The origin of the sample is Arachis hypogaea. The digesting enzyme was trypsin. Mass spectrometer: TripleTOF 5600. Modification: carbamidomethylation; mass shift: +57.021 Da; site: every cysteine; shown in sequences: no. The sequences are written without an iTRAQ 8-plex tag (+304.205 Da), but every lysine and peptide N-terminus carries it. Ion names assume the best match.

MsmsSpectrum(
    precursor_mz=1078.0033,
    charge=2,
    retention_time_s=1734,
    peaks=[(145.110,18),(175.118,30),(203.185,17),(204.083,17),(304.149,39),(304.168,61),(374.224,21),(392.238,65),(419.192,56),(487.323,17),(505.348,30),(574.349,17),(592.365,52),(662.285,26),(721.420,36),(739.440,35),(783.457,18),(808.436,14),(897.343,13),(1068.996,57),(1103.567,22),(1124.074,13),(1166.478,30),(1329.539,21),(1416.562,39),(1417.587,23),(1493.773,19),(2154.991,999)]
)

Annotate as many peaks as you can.
2154.991 (prec), 392.238 (b1), 304.168 (y2), 1068.996 (prec-H2O++), 419.192 (y3), 592.365 (b3), 1416.562 (y11), 721.420 (b4-H2O), 739.440 (b4), 175.118 (y1), 1166.478 (y9), 662.285 (y5), 1103.567 (b7), 1329.539 (y10), 487.323 (b2-H2O), 574.349 (b3-H2O), 808.436 (b5-H2O)

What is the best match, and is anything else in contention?
SLSFSYNNFEQDDER (almost certain)

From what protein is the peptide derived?
Legume lectin domain-containing protein (Ahy_B09g098946, A0A444XSP8), residues 445 to 459 (other genes whose proteins hold it: 5).

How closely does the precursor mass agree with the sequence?
The calculated value is m/z 1077.9977, and the resulting error is +5.2 ppm.